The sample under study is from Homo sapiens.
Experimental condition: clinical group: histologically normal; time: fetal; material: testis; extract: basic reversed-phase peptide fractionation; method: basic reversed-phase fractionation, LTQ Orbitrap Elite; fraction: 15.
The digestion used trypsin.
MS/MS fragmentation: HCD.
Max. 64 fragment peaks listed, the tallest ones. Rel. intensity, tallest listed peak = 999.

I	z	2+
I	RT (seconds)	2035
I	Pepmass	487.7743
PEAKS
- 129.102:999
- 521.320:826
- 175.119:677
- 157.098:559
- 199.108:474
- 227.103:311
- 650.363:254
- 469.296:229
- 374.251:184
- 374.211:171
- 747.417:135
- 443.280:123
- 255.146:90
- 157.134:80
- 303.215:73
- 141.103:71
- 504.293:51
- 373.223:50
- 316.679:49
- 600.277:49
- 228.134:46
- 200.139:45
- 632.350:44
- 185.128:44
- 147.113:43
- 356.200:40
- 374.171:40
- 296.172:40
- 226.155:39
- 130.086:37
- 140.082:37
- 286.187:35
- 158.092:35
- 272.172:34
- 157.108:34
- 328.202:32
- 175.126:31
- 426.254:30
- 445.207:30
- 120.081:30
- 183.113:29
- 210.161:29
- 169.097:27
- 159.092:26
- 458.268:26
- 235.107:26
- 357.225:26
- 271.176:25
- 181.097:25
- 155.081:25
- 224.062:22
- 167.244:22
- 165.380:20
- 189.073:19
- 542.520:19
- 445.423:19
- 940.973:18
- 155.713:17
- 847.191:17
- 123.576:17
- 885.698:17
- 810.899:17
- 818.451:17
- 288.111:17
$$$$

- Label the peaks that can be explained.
  175.119 y1, 303.215 y2, 374.251 y3, 521.320 y4, 650.363 y5, 747.417 y6, 374.211 y6²⁺, 818.451 y7, 157.098 b1, 228.134 b2, 157.108 y1-H2O, 158.092 y1-NH3, 286.187 y2-NH3, 357.225 y3-NH3, 504.293 y4-NH3, 632.350 y5-H2O, 316.679 y5-H2O²⁺, 129.102 a1, 200.139 a2, 141.103 AP-CO internal, 169.097 AP internal, 199.108 PE-CO internal, 227.103 PE internal, 374.171 PEF internal, 445.207 APEF internal, 120.081 F immonium

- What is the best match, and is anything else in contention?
  (carb)-LAPEFAKR
P(correct): 0.99

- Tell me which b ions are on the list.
  b1 and b2.